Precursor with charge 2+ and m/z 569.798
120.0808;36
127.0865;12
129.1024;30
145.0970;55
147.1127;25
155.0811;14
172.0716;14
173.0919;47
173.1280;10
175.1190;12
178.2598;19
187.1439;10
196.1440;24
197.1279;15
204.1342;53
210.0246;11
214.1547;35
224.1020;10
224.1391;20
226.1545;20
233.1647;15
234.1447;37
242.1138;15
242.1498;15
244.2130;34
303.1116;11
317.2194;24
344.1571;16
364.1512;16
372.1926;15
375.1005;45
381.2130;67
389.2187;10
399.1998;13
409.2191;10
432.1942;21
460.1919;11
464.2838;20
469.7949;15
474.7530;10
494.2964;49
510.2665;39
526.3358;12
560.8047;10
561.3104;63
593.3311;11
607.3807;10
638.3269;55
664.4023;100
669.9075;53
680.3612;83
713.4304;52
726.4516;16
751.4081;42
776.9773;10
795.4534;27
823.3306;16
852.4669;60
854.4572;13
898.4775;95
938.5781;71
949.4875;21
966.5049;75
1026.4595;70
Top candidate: ATNGMGIIFSK
Estimated confidence: very strong
Also possible: n/a
Mods: none; Share of listed intensity explained: 35%; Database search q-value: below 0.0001; Source protein: Cytochrome P450 2C50 (Cyp2c50, Q91X77); Position in protein: 106-116; Protein's organism: Mus musculus; Stretches of unproven order: A1-T2
Annotated peaks:
664.4023: y6
966.5049: y9
381.2130: y3
852.4669: y8
145.0970: a2
494.2964: y4
173.0919: b2
234.1447: y2
120.0808: imm. F
129.1024: y1-H2O
147.1127: y1
949.4875: y9-NH3
344.1571: b4
155.0811: b2-H2O
303.1116: internal-NGM
474.7530: y9-H2O(2+)
389.2187: y7-H2O(2+)
607.3807: y5

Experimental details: Source organism: Mus musculus. Recorded for this sample: material: liver; time: adult; extract: 80S ribosome (monosome) proteins. Proteins were cut into peptides with trypsin. The fragmentation method was HCD, and the measurements were made on Orbitrap Fusion Lumos.